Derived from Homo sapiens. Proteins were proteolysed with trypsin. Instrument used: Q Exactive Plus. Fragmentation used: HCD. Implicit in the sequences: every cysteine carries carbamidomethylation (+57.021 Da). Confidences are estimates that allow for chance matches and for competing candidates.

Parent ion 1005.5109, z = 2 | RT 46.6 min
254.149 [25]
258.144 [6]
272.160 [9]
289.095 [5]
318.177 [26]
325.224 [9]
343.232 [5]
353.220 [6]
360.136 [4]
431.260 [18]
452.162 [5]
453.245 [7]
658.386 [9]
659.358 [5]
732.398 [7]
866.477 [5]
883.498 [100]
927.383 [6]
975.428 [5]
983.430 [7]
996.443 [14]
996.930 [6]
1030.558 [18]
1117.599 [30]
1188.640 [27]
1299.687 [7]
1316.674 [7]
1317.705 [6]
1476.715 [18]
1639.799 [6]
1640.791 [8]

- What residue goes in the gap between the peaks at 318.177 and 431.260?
  The two peaks differ by 113.083; this matches leucine or isoleucine (L/I), residue mass 113.084.

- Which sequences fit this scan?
  1. LGTVYCQASFPGANIIGNK (almost certain, 99%)

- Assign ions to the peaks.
  254.15: b3-H2O+; 258.14: internal GTV; 272.16: b3+; 289.10: internal CQ; 318.18: y3+; 353.22: b4-H2O+; 431.26: y4+; 452.16: internal YCQ; 453.25: internal PGANI; 658.39: y6+; 866.48: y9-NH3+; 883.50: y9+; 1030.56: y10+; 1117.60: y11+; 1188.64: y12+; 1476.72: y14+; 1639.80: y15+; 1640.79: y15+ iso1

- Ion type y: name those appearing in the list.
  y3, y4, y6, y9, y10, y11, y12, y14 and y15.

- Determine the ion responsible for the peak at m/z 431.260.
  You are looking at y4+ at m/z 431.260, which corresponds to the last 4 residues (IGNK), charge 1+.

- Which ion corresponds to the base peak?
  The ion at m/z 883.498 is y9+, corresponding to the last 9 residues (PGANIIGNK), charge 1+.